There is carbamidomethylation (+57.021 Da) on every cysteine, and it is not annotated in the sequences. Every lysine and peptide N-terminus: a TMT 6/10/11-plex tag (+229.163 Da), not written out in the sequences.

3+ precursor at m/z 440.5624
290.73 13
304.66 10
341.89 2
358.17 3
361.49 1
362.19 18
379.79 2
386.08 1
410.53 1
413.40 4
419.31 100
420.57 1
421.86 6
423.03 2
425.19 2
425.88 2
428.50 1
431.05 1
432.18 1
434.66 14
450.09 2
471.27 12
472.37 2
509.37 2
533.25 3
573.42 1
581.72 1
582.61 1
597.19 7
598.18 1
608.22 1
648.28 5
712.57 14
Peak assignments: 362.19 -> b4^2+; 434.66 -> parent-18^3+; 471.27 -> b2; 304.66 -> b3^2+; 597.19 -> y4; 358.17 -> b1; 425.19 -> y6^2+; 509.37 -> b6^2+; 472.37 -> b2 isotope; 598.18 -> y4 isotope
Sequence: QIHDFM[Oxidation]QR [very high]
Molecular formula: C54[13C]4H91N16[15N]O16S
Mass error: -0.1 ppm
Cleavages seen: 5 of 7
Observed mass: 1318.665 Da

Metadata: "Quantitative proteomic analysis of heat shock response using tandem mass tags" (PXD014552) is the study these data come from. The sample analysed here came from Saccharomyces cerevisiae. Sample details: run type: fraction series; method: TMT 2-plex, multinotch SPS-MS3, Orbitrap Fusion; fraction: fraction 19. Fragment m/z values are accurate only to about 0.5.